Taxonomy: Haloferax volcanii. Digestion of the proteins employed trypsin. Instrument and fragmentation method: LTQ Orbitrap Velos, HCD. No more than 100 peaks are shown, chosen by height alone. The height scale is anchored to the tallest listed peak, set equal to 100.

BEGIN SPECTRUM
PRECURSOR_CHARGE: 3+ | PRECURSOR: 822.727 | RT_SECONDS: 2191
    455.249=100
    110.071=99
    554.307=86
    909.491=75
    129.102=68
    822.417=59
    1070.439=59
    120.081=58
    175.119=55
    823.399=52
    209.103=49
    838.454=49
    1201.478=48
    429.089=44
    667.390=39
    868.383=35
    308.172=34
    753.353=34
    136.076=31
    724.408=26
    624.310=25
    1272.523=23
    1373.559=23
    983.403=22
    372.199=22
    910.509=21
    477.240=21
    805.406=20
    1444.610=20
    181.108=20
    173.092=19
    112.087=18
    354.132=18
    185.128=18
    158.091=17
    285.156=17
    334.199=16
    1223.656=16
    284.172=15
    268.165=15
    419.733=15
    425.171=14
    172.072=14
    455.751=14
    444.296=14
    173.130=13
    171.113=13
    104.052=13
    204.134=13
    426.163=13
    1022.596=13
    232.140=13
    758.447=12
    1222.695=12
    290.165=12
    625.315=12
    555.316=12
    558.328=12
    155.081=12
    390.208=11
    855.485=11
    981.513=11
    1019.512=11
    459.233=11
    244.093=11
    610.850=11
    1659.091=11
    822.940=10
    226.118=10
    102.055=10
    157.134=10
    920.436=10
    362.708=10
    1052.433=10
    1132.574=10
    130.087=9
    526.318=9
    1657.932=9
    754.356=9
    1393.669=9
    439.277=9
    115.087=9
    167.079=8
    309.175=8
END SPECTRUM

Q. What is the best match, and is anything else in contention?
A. HAVFVLGNALATAMSDDEFSSAGR (almost certain)

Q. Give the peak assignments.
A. 455.249 -> b9++, 110.071 -> imm(H), 554.307 -> b5, 909.491 -> b9, 1070.439 -> y10, 120.081 -> imm(F), 175.119 -> y1, 209.103 -> b2, 838.454 -> b8, 1201.478 -> y11, 667.390 -> b6, 868.383 -> y8, 308.172 -> b3, 753.353 -> y7, 724.408 -> b7, 624.310 -> y6, 1272.523 -> y12, 1373.559 -> y13, 983.403 -> y9, 372.199 -> y4-H2O, 477.240 -> y5, 1444.610 -> y14, 181.108 -> a2, 173.092 -> int(AT), 112.087 -> imm(R-NH3), 185.128 -> int(AL), 158.091 -> y1-NH3, 285.156 -> int(LGN), 334.199 -> b6++, 419.733 -> b8++, 172.072 -> int(GN), 455.751 -> b9++ M+1, 171.113 -> int(AV), 104.052 -> imm(M), 232.140 -> y2, 290.165 -> b3-H2O, 625.315 -> y6 M+1, 555.316 -> b5 M+1, 155.081 -> int(AT-H2O), 390.208 -> y4, 459.233 -> y5-H2O, 102.055 -> imm(E), 157.134 -> int(AL-CO), 362.708 -> b7++, 1052.433 -> y10-H2O, 754.356 -> y7 M+1, 309.175 -> b3 M+1

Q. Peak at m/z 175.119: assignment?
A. At m/z 175.119 the ion is y1, which denotes the last residue (R), charge 1+.